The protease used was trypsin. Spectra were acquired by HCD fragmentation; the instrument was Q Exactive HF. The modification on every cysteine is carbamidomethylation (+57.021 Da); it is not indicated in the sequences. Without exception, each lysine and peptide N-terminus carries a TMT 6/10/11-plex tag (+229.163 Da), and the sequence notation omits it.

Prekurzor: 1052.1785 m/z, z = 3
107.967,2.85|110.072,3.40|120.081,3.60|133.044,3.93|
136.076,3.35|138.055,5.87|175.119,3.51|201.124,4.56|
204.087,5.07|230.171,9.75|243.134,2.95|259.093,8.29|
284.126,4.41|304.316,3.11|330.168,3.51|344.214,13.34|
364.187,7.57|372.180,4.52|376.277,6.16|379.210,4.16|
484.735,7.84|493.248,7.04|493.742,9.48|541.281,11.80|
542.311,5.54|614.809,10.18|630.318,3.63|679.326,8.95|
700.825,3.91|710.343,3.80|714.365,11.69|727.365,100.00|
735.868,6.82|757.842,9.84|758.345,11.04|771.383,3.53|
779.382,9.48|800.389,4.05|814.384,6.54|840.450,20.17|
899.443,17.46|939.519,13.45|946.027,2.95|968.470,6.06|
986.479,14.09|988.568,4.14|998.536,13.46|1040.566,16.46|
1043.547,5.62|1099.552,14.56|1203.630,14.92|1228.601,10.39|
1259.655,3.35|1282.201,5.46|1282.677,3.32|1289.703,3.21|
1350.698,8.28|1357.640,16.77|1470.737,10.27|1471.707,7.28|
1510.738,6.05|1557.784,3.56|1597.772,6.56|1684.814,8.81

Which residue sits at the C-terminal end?
R, that is, arginine.

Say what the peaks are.
- 175.119: y1
- 379.210: y3
- 493.248: y4
- 630.318: y5
- 727.365: y6
- 364.187: y6^2
- 840.450: y7
- 939.519: y8
- 1040.566: y9
- 1203.630: y10
- 1350.698: y11
- 1510.738: y12
- 1597.772: y13
- 1684.814: y14
- 344.214: b1
- 542.311: b3
- 714.365: b5
- 771.383: b6
- 899.443: b7
- 986.479: b8
- 1099.552: b9
- 1228.601: b10
- 1357.640: b11
- 1470.737: b12
- 1557.784: b13
- 710.343: y6-17
- 968.470: b8-18
- 201.124: internal SL
- 243.134: internal LE
- 259.093: internal EE
- 330.168: internal SLE
- 372.180: internal LEE
- 110.072: immonium H
- 120.081: immonium F
- 133.044: immonium C(cam)
- 136.076: immonium Y
- 230.171: whole tag

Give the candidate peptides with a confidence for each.
1) NPTGDGQSLEELSSCFYTVIPHNFGR - 0.99

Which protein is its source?
Poly [ADP-ribose] polymerase (Parp3, A0A8I5ZLL0), residues 235 to 260.

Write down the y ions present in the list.
y1, y3, y4, y5, y6, y7, y8, y9, y10, y11, y12, y13 and y14.

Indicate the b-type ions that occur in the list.
b1, b3, b5, b6, b7, b8, b9, b10, b11, b12 and b13.

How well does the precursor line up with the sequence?
The calculated value is m/z 1052.1749, and the resulting error is +3.4 ppm.